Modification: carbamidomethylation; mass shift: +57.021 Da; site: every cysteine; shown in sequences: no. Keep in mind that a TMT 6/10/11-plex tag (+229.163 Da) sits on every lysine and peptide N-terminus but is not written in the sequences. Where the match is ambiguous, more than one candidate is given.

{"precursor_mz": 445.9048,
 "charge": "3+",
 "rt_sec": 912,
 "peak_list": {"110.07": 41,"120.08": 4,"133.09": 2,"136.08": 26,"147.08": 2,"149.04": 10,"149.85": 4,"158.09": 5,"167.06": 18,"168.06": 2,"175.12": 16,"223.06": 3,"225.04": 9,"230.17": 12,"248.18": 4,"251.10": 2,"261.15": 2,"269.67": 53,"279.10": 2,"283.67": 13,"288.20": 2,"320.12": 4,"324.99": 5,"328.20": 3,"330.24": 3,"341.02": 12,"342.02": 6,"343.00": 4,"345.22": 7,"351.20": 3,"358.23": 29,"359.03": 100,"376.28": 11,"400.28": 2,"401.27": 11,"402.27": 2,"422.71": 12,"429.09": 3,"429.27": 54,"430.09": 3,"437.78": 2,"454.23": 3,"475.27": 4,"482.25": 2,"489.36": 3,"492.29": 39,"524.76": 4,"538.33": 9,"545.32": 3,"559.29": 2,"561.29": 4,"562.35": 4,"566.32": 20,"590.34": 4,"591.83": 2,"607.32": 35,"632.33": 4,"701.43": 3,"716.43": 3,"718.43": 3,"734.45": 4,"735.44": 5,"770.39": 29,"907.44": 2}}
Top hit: QAHYDFGLR
Match confidence: secure
Modified residues: only the fixed ones | Error: -0.6 ppm | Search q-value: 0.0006 | Order not fixed by the main ion series: none
Marked peaks:
- 429.27: b2
- 110.07: Imm-H
- 492.29: y4
- 607.32: y5
- 770.39: y6
- 358.23: b1
- 136.08: Imm-Y
- 566.32: b3
- 175.12: y1
- 283.67: b3(2+)
- 230.17: intact tag
- 422.71: b5(2+)
- 401.27: a2
- 538.33: a3
- 345.22: y3
- 158.09: y1-NH3
- 120.08: Imm-F
- 475.27: y4-NH3
- 320.12: int. DFG
- 524.76: b7(2+)
- 328.20: y3-NH3
- 330.24: a1
- 454.23: y7(2+)
- 288.20: y2
- 907.44: y7
- 279.10: int. YD
- 251.10: int. YD-CO

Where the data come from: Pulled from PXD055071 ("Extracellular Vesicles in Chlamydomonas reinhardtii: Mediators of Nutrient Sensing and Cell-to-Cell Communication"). The sample was sourced from Chlamydomonas reinhardtii. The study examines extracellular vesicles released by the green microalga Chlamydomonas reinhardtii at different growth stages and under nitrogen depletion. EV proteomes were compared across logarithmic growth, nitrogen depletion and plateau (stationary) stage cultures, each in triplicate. Enzymatic digestion was performed using trypsin. Measured on Orbitrap Fusion (HCD).